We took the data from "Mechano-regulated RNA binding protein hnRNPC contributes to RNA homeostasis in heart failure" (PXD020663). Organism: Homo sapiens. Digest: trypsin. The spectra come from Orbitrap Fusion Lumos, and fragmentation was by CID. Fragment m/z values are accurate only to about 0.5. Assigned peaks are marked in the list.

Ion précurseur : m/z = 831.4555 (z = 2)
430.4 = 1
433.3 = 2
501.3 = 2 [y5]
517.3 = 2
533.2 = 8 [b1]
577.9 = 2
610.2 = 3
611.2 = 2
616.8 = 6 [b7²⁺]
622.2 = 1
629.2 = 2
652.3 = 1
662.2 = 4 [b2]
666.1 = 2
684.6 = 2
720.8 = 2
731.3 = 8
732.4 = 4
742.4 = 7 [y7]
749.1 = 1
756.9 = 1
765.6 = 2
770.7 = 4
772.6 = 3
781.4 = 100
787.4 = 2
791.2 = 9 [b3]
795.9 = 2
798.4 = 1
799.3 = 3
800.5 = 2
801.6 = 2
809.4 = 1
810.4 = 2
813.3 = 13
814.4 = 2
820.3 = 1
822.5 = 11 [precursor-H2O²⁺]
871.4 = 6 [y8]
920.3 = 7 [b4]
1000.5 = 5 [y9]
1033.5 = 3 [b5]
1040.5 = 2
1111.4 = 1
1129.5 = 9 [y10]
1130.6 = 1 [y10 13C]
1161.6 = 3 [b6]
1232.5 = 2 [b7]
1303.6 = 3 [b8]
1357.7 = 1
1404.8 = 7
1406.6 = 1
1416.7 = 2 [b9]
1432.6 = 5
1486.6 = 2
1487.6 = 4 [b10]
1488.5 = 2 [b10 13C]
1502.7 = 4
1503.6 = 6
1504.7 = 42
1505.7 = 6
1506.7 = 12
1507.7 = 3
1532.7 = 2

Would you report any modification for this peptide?
Yes. What should be reported: a TMTpro tag on the N-terminus and succinylation on K1.

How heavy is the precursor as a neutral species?
1660.896 Da = 2 × (m/z − 1.00728).

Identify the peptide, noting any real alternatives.
[TMTpro]-K[Succinyl]EEELQAALAR
How sure: 90%